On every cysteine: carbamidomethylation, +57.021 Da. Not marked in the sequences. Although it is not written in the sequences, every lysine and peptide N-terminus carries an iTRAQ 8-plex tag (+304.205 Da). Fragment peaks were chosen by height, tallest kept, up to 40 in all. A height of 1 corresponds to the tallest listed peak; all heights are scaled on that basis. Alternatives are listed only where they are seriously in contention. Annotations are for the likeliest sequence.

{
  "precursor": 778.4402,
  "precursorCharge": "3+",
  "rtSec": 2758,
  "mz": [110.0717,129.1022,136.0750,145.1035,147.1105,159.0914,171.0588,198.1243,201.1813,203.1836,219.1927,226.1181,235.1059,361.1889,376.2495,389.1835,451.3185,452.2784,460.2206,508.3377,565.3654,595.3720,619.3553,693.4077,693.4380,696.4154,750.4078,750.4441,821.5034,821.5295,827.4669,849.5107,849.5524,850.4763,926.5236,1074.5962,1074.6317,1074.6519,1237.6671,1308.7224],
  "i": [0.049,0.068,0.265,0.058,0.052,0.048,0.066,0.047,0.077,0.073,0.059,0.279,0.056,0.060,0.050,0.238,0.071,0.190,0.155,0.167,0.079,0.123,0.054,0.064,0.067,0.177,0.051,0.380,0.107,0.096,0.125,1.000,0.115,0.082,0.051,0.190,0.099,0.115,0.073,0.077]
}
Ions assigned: 451.32 y1 +K; 508.34 y2 +G; 595.37 y3 +S; 696.42 y4 +T; 827.47 y5 +M; 926.52 y6 +V; 452.28 b1 +F; 565.37 b2 +L; 750.44 b4 +QG; 849.51 b5 +V; 1074.63 b7 +PQ; 1237.67 b8 +Y; 1308.72 b9 +A; 198.12 PQ-CO internal; 226.12 PQ internal; 235.11 YA internal; 389.18 PQY internal; 460.22 PQYA internal; 136.08 immonium Y
Assignment: FLQGVPQYAVVMTSGK
Estimated confidence: firm
Alternatives: none close
Mods: only the fixed ones | Molecular formula: C93[13C]14H173N25[15N]2O28S | Share of listed intensity explained: 70% | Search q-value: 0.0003 | Taxon: Felis catus | Neutral mass: 2332.299 Da

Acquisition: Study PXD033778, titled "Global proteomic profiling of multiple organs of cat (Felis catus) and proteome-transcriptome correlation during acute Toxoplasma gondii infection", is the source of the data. The analysed material came from Felis catus. The sample: time: 7 days post-infection. Proteins were subjected to digestion with trypsin. Data were collected on TripleTOF 5600.